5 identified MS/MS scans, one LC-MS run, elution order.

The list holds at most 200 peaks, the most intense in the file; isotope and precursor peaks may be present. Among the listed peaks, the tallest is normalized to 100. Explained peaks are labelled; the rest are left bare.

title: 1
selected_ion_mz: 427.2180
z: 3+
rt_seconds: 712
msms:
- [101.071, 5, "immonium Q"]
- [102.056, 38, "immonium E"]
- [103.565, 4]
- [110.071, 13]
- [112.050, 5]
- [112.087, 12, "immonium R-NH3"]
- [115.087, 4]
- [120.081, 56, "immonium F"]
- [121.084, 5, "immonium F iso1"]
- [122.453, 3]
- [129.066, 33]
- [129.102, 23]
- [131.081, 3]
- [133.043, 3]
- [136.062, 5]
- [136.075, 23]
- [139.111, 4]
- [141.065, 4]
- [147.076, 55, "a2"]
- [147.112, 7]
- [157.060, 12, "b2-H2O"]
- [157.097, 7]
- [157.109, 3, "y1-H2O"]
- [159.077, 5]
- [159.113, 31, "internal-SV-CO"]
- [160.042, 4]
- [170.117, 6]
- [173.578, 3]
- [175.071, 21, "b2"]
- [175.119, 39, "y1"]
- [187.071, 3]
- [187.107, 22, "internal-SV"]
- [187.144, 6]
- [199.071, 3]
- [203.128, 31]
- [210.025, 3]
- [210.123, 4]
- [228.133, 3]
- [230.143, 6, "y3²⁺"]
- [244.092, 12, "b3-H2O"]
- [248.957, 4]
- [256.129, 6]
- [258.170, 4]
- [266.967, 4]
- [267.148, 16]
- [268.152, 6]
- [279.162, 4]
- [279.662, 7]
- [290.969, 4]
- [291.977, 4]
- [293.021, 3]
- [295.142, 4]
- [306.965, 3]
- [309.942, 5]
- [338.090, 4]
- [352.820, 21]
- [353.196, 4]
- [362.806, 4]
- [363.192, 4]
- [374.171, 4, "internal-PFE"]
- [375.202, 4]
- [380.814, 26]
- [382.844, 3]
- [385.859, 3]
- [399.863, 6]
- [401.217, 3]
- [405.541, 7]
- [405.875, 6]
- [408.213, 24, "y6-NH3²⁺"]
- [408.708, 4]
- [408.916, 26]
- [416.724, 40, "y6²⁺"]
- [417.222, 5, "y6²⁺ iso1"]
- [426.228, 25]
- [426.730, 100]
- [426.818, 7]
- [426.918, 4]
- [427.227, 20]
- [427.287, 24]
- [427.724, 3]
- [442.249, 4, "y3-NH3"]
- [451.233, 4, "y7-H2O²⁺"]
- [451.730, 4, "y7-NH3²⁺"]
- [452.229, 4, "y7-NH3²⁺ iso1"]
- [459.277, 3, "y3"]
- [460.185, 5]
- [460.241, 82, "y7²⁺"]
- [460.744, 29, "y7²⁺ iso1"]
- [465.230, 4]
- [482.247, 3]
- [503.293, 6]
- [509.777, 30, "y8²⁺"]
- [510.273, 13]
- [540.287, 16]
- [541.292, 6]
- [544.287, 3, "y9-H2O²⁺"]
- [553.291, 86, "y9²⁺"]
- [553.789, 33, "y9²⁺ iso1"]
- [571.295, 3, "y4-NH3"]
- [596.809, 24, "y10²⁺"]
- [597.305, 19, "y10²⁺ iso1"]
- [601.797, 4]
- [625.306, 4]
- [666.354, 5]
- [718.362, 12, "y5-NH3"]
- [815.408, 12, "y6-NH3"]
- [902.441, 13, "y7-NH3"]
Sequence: SSSVSPFERQR
Assignment confidence: firm, 99%
Other possibilities: nothing close
Mass error: +0.4 ppm
Share of listed intensity explained: 53%

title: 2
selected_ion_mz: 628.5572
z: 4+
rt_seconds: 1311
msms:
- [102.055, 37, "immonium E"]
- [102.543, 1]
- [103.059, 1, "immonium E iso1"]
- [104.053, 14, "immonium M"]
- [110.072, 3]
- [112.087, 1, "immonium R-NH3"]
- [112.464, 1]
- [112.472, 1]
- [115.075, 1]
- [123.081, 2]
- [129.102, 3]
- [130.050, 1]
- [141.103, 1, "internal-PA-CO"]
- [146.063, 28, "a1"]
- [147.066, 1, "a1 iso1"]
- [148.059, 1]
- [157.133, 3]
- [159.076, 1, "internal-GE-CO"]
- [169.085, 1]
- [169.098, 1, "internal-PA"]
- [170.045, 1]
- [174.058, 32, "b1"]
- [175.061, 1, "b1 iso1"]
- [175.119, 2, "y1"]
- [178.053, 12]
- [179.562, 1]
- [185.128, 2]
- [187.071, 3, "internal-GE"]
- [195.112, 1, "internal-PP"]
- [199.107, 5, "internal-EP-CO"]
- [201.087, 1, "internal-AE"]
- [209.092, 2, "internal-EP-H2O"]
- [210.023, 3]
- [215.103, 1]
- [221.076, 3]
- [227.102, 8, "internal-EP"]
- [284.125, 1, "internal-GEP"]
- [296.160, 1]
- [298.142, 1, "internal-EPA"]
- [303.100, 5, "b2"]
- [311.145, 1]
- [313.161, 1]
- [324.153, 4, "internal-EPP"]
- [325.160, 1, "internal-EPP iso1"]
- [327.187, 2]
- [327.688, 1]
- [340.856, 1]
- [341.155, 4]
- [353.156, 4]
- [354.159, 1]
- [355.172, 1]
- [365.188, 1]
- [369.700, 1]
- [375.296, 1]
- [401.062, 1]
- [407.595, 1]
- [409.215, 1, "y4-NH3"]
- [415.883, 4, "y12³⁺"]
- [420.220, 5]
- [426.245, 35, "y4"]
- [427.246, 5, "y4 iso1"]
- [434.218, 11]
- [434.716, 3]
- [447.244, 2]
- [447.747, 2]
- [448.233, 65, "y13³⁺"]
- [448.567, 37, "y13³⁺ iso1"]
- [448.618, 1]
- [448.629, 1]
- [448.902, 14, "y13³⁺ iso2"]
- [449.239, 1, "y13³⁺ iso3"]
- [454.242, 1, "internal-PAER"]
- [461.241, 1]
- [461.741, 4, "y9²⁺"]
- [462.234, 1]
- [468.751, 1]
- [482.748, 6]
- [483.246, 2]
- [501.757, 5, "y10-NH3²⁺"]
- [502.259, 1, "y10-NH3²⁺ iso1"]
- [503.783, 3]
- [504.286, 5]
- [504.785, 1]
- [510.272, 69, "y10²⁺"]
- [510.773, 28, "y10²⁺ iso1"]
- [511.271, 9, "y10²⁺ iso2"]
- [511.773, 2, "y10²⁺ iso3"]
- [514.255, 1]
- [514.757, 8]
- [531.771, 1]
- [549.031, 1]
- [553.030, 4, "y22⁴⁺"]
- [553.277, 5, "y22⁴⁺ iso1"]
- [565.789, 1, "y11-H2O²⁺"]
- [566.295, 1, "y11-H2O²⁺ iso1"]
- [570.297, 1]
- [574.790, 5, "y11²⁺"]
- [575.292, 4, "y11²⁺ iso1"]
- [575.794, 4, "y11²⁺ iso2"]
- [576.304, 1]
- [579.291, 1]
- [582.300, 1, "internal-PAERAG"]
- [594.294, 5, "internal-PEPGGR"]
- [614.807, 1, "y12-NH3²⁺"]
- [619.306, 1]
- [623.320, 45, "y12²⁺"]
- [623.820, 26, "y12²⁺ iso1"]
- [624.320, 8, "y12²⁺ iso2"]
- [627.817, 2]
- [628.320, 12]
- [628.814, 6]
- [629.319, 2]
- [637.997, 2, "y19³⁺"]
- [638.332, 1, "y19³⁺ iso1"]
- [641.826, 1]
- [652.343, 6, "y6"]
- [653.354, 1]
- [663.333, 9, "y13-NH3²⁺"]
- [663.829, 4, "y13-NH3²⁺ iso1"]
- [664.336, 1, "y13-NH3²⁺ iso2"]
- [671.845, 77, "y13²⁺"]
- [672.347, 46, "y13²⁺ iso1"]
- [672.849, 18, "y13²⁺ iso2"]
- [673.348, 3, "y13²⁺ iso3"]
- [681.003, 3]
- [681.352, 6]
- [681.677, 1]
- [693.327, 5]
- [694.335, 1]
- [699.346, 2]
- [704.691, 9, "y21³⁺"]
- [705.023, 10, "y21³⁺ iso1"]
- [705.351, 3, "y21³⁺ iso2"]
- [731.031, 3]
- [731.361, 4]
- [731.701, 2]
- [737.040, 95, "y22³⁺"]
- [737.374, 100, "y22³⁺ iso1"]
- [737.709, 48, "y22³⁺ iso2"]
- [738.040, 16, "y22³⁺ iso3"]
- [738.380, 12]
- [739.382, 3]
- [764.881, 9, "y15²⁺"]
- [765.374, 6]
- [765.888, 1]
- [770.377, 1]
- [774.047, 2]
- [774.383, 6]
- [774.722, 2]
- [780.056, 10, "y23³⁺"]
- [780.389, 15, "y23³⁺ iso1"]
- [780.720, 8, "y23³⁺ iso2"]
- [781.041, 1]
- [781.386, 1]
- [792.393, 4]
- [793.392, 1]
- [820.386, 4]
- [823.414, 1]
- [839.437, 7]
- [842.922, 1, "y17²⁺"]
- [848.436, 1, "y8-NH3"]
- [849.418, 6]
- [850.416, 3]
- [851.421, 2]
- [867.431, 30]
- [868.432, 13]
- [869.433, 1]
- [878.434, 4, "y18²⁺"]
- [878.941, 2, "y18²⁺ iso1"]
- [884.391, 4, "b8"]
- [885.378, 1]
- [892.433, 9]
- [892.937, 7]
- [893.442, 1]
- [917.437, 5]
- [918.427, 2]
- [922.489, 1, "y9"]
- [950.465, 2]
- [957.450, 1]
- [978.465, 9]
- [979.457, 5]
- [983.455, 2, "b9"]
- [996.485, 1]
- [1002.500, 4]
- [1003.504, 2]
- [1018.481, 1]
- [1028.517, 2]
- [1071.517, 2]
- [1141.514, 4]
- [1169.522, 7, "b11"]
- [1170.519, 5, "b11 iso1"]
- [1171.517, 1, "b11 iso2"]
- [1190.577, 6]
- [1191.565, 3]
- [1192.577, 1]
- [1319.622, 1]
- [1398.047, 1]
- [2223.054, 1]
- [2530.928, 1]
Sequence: [Acetyl]-MEPAERAGVGEPPEPGGRPEPGPR
Assignment confidence: firm, 99%
Other possibilities: nothing close
Mass error: +1.0 ppm
Share of listed intensity explained: 75%

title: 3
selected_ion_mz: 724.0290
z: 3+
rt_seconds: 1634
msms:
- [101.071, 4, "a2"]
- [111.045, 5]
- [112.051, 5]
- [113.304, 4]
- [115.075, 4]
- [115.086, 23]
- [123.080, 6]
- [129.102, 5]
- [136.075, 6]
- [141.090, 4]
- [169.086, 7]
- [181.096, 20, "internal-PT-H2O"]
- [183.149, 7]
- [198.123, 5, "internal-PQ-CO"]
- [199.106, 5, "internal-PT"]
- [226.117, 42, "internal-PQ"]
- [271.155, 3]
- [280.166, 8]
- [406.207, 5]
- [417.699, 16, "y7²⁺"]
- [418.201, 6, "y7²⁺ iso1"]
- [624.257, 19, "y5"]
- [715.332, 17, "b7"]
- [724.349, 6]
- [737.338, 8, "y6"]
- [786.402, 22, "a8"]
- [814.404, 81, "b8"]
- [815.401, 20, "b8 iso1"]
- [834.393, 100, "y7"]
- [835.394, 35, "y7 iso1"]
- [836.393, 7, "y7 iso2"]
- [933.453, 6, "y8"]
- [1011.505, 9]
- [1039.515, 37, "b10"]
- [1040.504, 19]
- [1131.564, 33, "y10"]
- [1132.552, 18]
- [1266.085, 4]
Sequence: AGETREAVPQPTVPLGTC[Carbamidomethyl]MR
Assignment confidence: good, 90%
Other possibilities: nothing close
Mass error: -0.9 ppm
Share of listed intensity explained: 77%

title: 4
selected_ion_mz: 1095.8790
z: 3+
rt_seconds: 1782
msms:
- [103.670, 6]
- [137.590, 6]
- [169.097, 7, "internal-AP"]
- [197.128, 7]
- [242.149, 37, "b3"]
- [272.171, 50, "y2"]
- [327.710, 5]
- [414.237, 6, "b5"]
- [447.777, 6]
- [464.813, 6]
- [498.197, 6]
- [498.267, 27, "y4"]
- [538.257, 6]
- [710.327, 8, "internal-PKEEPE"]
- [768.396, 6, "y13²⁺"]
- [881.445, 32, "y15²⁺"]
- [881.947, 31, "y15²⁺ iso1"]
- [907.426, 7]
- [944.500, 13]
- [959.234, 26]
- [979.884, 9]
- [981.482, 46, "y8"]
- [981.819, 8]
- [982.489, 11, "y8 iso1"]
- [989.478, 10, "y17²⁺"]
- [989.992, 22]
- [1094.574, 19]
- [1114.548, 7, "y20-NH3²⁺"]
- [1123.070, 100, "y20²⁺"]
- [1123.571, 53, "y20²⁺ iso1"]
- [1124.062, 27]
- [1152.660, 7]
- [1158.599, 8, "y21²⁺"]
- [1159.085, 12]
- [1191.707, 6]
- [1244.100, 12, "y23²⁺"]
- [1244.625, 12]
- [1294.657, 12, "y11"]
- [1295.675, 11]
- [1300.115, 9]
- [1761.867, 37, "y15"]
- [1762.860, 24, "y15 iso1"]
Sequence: AAVATQEQGNAPAVSEPELQAELPKEEPEPR
Assignment confidence: good, 90%
Other possibilities: nothing close
Mass error: -0.3 ppm
Share of listed intensity explained: 69%

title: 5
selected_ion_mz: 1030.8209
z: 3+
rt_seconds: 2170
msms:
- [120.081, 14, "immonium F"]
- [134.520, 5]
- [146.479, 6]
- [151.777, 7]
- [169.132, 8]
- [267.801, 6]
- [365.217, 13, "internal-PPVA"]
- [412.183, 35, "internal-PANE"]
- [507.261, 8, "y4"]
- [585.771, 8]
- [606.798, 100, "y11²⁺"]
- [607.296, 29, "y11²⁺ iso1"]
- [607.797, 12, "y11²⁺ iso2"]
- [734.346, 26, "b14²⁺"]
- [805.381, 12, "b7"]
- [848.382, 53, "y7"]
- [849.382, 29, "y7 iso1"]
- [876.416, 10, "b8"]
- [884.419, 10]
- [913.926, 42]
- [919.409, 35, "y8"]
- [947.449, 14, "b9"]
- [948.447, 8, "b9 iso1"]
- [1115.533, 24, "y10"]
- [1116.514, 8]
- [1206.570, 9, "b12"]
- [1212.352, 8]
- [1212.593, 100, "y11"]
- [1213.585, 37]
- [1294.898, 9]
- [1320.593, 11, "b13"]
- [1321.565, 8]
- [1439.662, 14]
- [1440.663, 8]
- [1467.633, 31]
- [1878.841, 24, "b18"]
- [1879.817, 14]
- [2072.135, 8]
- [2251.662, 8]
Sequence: DARSFVEAAGTTNFPANEPPVAPDESC[Carbamidomethyl]LK
Assignment confidence: good, 90%
Other possibilities: nothing close
Mass error: +0.3 ppm
Share of listed intensity explained: 70%

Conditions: Species sampled: Homo sapiens. Sample conditions: material: ejaculated spermatozoa. The peptides result from digestion with trypsin. The fragments were produced by HCD.